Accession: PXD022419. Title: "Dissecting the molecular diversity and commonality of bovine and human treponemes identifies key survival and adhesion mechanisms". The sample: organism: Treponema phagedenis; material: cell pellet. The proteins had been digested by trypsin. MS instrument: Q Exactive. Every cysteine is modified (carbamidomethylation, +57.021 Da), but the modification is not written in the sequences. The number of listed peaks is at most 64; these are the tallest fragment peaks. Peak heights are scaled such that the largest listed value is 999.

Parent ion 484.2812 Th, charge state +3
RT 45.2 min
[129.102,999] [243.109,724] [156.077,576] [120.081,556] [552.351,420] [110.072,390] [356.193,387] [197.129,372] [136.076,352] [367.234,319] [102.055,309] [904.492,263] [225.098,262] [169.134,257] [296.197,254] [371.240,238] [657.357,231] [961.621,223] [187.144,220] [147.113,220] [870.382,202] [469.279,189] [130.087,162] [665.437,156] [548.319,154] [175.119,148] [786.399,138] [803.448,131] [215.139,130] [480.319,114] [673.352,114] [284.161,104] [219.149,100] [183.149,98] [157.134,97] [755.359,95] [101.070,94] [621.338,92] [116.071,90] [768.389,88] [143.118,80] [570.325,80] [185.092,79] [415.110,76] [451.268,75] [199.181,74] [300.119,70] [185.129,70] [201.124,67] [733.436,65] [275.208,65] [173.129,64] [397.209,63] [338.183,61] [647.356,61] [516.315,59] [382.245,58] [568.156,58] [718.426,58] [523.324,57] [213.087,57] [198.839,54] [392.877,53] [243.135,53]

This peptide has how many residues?
Peptide length = 14 residues.

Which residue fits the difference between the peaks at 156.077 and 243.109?
The gap comes to 87.032. The residue that fits is serine (S), residue mass 87.032.

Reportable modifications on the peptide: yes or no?
No modifications to list.

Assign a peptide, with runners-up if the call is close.
GKPVVALESTIISH [98%]

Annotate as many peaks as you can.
{"y1": 156.077, "y2": 243.109, "y3": 356.193, "y4": 469.279, "y5": 570.325, "y6": 657.357, "y7": 786.399, "b4": 382.245, "b6": 552.351, "b7": 665.437, "b11²⁺": 548.319, "y2-H2O": 225.098, "y3-H2O": 338.183, "y4-H2O": 451.268, "y7-H2O": 768.389, "internal PVV": 296.197, "internal PVVA": 367.234, "internal PVVAL": 480.319, "imm. E": 102.055, "imm. H": 110.072}

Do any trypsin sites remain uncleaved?
None were missed.